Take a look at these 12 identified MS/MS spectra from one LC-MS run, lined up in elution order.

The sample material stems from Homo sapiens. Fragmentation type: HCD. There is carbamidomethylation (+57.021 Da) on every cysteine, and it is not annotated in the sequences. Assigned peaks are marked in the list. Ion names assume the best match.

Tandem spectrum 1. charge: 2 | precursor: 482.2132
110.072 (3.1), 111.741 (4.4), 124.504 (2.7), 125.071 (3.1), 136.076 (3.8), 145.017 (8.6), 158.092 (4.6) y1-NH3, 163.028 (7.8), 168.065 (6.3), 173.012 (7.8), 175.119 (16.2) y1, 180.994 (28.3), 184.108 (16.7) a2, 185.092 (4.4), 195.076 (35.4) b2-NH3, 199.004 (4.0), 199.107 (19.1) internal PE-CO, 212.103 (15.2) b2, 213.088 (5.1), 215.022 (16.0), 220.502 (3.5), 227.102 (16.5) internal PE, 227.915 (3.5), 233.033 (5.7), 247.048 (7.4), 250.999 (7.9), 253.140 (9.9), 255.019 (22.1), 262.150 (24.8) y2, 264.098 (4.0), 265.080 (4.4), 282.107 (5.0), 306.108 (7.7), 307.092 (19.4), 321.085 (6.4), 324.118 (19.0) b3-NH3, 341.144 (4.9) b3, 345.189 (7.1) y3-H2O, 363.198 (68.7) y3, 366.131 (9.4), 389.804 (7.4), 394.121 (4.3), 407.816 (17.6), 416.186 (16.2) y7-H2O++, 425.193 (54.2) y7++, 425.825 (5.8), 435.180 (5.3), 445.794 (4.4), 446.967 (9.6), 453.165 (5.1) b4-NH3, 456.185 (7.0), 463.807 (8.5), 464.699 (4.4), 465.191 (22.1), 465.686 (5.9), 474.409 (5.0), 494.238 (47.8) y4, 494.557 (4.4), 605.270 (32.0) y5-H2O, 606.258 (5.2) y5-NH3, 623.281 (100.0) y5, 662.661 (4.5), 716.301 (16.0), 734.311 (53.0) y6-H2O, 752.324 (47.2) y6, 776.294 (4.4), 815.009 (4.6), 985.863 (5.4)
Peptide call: NPEEMTSR - firm, 99%
Mods: none
Monoisotopic mass: 962.4127 Da
Precursor error: -0.9 ppm

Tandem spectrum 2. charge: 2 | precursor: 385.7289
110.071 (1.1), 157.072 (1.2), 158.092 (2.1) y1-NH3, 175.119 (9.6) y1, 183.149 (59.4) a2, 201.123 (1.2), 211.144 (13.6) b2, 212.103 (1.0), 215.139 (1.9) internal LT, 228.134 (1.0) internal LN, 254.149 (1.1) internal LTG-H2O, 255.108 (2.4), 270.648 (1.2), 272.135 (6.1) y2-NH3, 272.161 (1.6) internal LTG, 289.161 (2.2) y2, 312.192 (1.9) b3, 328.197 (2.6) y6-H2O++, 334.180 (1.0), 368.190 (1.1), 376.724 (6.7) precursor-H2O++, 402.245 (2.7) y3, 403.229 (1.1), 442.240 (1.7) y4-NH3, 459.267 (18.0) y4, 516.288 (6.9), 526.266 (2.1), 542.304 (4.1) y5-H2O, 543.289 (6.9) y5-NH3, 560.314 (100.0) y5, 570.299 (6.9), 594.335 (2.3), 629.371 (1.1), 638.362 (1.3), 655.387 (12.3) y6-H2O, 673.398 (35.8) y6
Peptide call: PLTGLNR - firm, 99%
Mods: none
Monoisotopic mass: 769.4446 Da
Precursor error: -1.8 ppm

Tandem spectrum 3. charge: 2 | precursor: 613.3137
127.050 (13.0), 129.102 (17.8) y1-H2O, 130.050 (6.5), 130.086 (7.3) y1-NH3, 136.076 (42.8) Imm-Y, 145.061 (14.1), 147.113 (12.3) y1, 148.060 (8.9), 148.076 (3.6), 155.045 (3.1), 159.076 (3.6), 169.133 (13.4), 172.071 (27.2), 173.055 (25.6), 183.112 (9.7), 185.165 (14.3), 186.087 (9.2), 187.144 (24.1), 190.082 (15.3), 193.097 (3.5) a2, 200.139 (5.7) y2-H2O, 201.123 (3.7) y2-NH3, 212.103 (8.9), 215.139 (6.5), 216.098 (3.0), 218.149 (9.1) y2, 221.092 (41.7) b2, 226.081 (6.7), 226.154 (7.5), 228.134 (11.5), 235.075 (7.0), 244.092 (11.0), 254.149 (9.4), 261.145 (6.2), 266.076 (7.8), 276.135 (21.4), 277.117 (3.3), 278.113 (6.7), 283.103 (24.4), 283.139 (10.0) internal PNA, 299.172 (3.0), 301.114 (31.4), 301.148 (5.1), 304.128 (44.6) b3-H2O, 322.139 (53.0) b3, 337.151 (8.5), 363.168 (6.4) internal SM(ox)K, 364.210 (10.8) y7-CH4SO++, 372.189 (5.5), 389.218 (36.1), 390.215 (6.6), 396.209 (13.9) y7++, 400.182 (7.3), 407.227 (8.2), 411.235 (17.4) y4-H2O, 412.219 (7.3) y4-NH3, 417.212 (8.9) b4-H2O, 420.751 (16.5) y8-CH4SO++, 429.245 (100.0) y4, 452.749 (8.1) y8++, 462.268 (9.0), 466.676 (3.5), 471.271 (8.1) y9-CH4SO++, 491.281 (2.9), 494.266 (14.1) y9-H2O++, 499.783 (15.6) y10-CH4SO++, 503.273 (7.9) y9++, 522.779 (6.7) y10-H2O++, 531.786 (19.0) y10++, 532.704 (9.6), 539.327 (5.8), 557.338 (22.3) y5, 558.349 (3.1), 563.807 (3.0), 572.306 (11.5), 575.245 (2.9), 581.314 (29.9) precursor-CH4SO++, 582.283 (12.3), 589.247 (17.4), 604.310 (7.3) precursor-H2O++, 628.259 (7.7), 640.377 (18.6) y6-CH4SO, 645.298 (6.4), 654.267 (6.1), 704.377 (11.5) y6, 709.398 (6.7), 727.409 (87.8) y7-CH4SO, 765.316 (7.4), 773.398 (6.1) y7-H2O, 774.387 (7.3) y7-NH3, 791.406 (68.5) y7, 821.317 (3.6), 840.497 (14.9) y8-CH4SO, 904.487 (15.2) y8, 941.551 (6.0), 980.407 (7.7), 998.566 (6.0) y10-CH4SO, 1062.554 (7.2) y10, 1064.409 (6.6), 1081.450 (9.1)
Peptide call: YGTISM(ox)KPNAK - firm, 99%
Mods: oxidation on M6
Monoisotopic mass: 1224.6173 Da
Precursor error: -3.6 ppm

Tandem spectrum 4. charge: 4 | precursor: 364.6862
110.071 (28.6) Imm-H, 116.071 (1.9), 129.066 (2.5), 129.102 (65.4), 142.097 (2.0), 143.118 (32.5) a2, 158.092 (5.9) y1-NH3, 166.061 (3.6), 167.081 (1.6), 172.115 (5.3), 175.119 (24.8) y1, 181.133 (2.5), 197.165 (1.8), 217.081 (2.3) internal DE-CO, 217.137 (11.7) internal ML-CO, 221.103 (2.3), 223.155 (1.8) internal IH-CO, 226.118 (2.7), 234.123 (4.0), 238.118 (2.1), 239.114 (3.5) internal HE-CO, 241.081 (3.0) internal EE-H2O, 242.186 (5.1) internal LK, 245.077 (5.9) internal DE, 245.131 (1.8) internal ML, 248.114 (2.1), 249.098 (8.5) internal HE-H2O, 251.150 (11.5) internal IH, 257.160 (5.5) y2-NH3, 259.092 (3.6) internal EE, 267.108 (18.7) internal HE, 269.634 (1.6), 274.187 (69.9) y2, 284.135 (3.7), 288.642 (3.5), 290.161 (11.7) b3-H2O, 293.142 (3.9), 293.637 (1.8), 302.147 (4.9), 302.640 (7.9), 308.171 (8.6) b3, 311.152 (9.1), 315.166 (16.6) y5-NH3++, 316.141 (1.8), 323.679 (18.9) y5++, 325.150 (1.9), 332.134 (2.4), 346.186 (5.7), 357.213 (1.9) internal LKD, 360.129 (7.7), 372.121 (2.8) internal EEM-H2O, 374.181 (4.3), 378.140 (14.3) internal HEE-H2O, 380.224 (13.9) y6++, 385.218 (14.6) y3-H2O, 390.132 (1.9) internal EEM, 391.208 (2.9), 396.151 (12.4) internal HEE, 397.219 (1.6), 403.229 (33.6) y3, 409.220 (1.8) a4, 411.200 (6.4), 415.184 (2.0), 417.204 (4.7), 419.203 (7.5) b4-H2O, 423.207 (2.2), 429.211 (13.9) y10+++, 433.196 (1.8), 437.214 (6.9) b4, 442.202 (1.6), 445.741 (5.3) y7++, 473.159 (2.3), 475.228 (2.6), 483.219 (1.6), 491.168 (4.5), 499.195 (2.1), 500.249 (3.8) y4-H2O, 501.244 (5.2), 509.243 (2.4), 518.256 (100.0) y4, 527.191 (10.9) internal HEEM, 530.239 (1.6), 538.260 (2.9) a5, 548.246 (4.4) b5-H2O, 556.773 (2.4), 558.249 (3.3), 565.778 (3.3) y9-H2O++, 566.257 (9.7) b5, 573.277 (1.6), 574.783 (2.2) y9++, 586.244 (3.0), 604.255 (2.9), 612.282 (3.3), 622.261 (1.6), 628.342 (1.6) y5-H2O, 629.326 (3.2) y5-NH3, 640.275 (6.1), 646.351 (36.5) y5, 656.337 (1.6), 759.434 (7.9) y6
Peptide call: GIHEEMLKDEVR - firm, 99%
Mods: none
Monoisotopic mass: 1454.7188 Da
Precursor error: -2.1 ppm

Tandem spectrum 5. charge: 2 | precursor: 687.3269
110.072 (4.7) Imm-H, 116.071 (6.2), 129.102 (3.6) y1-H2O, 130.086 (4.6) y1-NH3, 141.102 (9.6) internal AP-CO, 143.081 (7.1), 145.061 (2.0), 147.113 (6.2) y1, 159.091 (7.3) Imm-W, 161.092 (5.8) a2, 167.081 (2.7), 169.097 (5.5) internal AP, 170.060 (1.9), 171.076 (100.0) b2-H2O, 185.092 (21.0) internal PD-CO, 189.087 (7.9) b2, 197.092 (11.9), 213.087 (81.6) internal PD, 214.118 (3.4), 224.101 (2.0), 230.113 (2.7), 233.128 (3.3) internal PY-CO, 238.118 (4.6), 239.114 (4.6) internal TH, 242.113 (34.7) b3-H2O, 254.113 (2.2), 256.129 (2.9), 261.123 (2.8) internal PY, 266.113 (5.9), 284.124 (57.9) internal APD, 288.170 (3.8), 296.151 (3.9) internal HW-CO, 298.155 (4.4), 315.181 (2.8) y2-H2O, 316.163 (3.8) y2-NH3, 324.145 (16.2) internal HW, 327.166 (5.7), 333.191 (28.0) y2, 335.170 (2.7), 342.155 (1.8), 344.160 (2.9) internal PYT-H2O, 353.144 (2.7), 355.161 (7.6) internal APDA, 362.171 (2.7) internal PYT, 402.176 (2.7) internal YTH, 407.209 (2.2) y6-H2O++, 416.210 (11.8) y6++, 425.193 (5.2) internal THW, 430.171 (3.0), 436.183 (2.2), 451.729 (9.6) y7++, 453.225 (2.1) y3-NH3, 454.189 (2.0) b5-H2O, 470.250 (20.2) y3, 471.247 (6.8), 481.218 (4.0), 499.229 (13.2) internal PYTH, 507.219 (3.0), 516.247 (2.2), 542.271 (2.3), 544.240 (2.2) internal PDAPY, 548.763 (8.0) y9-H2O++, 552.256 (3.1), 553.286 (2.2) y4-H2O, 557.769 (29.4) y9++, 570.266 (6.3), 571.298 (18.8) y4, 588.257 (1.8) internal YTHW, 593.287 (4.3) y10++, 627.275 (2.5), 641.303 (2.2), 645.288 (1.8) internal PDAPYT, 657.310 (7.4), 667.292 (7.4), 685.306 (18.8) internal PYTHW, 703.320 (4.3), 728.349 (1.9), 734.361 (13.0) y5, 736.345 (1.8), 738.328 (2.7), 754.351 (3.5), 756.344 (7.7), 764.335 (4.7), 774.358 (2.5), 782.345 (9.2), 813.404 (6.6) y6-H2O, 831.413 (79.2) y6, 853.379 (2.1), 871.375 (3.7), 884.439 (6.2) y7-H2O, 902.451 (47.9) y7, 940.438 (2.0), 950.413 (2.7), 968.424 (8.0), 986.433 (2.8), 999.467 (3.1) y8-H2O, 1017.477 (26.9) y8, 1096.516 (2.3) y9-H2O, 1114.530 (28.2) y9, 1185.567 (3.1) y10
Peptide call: STAPDAPYTHWK - firm, 99%
Mods: none
Monoisotopic mass: 1372.6412 Da
Precursor error: -1.4 ppm

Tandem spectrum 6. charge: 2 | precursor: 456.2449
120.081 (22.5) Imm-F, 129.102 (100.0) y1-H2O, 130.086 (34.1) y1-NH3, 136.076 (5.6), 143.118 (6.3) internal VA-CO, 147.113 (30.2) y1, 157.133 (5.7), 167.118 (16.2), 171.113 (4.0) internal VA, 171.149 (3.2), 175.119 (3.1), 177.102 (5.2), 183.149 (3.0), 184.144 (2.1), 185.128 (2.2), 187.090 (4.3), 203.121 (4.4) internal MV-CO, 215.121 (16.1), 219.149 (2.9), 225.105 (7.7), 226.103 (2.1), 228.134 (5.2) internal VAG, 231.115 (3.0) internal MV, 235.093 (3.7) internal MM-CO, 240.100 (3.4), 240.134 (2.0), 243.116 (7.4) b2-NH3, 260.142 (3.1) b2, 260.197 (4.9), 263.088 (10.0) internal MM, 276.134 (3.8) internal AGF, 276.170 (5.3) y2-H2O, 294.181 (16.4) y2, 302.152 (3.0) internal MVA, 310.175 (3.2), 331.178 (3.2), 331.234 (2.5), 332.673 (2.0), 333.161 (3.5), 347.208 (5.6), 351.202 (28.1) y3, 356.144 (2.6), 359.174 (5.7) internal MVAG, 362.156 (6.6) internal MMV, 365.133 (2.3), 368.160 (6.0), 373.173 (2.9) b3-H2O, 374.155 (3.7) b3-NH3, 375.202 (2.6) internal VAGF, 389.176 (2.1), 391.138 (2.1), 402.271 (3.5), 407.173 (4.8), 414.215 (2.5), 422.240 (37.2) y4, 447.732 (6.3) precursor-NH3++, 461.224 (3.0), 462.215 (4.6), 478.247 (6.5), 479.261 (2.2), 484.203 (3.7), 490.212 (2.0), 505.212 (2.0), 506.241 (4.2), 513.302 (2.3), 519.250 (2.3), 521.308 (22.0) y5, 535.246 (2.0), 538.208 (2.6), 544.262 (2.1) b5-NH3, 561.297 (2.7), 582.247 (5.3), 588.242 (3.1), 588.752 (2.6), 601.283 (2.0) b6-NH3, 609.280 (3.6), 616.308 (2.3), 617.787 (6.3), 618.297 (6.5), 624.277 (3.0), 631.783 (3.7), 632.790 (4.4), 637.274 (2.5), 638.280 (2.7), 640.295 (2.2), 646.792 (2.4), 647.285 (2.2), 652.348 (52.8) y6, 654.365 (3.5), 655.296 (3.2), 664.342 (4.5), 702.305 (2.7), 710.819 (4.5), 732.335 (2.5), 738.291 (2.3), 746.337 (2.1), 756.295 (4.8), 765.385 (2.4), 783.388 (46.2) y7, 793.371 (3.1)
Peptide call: KMMVAGFK - firm, 99%
Mods: none
Monoisotopic mass: 910.4769 Da
Precursor error: -1.8 ppm

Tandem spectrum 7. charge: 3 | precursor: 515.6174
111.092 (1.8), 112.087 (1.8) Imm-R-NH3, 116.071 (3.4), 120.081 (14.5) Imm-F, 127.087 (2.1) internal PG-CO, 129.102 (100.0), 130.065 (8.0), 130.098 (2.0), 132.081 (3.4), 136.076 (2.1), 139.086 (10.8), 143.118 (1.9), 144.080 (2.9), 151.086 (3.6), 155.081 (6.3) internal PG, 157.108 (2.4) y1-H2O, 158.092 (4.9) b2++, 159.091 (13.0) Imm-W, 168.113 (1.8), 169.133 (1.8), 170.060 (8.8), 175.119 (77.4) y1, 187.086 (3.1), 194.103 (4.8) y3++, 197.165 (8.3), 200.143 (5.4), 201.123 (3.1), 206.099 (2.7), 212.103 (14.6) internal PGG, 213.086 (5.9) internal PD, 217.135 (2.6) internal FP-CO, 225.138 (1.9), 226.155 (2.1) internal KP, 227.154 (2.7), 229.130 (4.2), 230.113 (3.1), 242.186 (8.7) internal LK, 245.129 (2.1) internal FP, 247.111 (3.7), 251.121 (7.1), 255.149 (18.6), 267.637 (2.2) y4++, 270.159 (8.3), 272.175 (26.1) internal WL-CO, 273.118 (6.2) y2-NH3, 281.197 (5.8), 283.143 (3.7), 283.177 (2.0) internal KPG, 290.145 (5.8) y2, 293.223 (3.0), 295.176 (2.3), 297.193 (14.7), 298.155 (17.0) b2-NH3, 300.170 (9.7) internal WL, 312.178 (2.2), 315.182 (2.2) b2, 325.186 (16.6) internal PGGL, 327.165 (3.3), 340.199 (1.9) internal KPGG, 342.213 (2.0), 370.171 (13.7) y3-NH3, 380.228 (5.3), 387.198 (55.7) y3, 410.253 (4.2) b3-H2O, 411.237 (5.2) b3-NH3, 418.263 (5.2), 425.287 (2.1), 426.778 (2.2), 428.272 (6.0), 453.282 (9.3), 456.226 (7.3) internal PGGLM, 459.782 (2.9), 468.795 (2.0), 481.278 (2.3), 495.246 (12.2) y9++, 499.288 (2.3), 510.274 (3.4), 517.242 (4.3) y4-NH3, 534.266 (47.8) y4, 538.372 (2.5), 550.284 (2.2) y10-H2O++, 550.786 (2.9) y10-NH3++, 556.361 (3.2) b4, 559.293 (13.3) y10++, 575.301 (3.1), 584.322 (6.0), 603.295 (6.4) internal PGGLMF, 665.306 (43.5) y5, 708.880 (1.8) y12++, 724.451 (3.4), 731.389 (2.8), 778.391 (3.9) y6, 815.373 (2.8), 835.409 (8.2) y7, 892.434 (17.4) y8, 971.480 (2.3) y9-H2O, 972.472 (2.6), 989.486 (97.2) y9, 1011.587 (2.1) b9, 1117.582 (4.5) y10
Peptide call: KWLKPGGLMFPDR - firm, 99%
Mods: none
Monoisotopic mass: 1543.8333 Da
Precursor error: -1.9 ppm

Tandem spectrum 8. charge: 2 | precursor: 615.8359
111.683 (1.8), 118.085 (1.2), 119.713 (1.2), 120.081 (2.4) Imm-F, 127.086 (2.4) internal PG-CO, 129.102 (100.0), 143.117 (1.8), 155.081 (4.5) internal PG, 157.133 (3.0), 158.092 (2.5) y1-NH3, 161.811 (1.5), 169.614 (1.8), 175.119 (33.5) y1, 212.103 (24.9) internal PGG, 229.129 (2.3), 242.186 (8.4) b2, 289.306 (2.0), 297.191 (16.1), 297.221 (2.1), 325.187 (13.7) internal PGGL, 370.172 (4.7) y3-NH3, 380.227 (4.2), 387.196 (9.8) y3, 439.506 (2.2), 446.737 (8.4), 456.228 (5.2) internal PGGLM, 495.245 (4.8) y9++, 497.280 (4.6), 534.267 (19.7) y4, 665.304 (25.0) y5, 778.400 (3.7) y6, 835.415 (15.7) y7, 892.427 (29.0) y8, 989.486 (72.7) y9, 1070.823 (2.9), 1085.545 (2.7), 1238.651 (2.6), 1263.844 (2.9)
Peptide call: LKPGGLMFPDR - good, 95%
Mods: none
Monoisotopic mass: 1229.6591 Da
Precursor error: -1.5 ppm

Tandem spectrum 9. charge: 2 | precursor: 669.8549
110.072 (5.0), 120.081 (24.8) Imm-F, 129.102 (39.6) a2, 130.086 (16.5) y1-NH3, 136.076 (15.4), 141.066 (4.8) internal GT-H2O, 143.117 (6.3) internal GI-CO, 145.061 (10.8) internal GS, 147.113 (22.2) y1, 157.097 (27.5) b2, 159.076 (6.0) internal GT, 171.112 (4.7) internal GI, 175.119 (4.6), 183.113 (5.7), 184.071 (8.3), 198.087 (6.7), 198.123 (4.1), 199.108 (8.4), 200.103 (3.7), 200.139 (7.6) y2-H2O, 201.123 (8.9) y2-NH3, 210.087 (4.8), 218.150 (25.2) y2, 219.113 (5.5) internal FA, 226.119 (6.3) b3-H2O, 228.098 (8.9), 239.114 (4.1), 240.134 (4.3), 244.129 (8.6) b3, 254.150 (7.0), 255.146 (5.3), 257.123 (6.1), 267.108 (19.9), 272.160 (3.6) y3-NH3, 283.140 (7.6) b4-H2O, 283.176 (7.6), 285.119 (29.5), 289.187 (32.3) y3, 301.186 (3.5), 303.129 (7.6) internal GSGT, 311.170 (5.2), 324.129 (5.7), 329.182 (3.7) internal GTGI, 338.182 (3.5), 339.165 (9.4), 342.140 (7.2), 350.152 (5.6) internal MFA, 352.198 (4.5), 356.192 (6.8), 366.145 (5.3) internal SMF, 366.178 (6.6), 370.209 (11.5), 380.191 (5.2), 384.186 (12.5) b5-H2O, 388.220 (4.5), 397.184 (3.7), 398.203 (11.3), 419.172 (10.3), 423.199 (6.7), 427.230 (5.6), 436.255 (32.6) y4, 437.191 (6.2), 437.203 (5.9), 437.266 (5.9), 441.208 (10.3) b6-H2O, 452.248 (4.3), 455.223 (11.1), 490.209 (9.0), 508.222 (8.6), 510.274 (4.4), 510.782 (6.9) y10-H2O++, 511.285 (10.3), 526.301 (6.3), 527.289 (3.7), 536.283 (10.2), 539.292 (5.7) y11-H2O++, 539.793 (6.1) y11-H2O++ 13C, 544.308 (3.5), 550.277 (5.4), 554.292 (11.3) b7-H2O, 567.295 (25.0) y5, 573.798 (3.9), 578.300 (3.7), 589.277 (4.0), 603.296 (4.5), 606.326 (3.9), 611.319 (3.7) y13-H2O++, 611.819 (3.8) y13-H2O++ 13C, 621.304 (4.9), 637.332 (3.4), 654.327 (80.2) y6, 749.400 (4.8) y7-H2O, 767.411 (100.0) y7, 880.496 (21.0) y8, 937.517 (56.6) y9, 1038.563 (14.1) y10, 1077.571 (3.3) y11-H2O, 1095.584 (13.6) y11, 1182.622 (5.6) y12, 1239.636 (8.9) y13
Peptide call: VGSGTGILSMFAAK - firm, 99%
Mods: none
Monoisotopic mass: 1337.7013 Da
Precursor error: -4.5 ppm

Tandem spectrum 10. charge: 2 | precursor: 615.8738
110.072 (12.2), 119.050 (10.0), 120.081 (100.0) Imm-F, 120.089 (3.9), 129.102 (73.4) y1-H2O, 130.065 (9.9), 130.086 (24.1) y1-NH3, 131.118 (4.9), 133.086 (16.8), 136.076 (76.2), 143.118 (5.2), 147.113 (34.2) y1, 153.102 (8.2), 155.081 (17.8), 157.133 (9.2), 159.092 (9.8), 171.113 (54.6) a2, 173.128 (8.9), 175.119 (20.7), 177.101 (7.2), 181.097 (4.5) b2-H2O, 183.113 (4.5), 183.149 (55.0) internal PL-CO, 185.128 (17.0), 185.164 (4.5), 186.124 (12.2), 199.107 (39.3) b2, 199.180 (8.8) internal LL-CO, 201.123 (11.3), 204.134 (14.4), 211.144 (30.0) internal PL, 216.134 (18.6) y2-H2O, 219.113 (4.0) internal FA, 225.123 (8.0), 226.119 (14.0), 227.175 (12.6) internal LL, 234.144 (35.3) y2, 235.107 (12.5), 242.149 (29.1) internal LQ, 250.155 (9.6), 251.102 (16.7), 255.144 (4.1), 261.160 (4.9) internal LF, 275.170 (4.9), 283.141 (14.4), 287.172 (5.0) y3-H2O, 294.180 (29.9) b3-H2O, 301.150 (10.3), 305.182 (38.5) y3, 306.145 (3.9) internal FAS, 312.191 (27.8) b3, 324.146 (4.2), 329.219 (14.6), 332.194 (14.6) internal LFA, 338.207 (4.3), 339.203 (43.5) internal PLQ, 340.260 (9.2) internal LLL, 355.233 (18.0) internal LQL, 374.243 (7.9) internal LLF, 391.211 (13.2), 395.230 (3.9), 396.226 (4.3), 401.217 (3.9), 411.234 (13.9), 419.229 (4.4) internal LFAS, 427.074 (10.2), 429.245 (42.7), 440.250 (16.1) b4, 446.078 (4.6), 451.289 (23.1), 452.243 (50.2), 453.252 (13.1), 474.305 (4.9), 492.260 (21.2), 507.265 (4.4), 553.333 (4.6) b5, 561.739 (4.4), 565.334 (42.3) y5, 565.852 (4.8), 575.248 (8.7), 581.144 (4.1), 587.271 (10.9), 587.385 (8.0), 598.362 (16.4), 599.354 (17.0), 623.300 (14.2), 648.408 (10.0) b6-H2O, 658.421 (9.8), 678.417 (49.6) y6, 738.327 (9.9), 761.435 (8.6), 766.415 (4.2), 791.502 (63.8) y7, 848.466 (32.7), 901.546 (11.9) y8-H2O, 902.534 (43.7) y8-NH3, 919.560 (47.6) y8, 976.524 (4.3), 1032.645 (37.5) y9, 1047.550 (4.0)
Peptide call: TPLQLLLFASK - firm, 99%
Mods: none
Monoisotopic mass: 1229.7384 Da
Precursor error: -4.3 ppm

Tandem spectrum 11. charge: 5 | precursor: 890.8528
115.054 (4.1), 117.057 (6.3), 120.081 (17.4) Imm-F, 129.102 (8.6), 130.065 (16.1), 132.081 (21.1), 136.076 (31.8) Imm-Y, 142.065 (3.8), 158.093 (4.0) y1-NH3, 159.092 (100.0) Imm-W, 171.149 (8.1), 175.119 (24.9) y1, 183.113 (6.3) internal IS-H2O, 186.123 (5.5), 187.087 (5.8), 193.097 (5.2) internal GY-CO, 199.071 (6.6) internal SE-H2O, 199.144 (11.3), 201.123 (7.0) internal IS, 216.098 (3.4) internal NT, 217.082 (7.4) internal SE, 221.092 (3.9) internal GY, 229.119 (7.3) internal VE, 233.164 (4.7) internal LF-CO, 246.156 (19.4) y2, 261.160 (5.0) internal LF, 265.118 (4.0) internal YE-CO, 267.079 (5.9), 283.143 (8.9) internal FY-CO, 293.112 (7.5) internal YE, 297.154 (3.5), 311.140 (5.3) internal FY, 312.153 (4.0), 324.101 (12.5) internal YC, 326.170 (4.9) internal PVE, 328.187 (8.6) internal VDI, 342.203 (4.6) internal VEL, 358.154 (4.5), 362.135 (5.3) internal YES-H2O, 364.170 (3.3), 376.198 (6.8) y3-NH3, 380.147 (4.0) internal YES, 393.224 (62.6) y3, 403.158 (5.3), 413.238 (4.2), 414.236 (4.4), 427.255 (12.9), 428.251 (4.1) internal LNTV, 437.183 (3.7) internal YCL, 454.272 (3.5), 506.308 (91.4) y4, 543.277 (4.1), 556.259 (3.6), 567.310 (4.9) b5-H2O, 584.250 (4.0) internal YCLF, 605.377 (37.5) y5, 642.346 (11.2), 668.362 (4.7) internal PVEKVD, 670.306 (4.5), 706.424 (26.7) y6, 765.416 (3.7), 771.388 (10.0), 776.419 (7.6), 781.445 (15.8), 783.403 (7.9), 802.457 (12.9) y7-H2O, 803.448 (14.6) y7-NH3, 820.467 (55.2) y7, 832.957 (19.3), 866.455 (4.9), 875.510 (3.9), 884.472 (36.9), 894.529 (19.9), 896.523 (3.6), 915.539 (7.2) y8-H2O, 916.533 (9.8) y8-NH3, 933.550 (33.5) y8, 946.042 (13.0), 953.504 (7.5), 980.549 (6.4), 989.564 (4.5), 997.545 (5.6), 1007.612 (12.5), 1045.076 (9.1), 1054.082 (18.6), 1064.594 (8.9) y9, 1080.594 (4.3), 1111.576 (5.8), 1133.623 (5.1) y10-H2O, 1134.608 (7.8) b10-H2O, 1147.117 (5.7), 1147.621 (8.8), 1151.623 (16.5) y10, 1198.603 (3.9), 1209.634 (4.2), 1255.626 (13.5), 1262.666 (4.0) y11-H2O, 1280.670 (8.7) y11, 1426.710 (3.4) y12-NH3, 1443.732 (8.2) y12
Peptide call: KVEEVELPVEKVDIIISEWMGYCLFYESMLNTVIFAR - good, 90%
Mods: only the fixed ones
Monoisotopic mass: 4449.2350 Da
Precursor error: -1.7 ppm

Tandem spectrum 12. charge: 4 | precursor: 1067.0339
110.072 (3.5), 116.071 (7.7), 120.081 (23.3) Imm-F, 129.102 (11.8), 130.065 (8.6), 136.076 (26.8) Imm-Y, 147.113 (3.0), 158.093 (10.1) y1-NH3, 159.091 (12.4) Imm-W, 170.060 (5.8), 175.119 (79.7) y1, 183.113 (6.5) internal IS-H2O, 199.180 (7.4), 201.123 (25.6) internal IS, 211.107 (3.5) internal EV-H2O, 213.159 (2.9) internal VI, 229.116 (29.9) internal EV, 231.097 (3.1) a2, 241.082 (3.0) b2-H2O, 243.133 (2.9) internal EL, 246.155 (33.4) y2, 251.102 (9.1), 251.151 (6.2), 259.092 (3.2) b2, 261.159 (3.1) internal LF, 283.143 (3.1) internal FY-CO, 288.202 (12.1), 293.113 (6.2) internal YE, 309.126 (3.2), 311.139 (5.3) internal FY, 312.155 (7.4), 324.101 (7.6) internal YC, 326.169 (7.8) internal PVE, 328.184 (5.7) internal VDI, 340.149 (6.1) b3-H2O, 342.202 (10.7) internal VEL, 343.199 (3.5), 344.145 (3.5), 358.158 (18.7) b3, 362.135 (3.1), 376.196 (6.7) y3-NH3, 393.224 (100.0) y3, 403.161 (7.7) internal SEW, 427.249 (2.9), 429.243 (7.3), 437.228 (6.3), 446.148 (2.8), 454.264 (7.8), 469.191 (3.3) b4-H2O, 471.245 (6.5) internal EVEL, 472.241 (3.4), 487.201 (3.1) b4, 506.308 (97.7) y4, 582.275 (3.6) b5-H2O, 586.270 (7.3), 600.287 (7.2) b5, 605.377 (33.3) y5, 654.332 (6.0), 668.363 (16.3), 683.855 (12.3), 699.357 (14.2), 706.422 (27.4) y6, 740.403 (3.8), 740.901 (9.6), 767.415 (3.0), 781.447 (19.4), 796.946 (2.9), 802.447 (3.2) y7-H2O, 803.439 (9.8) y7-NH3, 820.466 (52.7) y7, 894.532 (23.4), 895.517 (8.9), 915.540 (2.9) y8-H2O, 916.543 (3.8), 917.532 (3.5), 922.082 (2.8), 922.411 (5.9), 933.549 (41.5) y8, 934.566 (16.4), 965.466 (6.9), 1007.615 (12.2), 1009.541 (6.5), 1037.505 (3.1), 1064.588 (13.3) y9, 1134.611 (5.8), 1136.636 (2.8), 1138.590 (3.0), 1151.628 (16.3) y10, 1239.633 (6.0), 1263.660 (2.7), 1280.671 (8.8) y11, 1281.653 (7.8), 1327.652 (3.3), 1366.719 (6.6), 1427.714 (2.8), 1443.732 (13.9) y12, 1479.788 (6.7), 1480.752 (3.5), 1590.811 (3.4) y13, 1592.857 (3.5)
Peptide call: EEVELPVEK(ac)VDIIISEWMGYCLFYESMLNTVIFAR - good, 90%
Mods: acetylation on K9
Monoisotopic mass: 4264.0822 Da
Precursor error: +5.7 ppm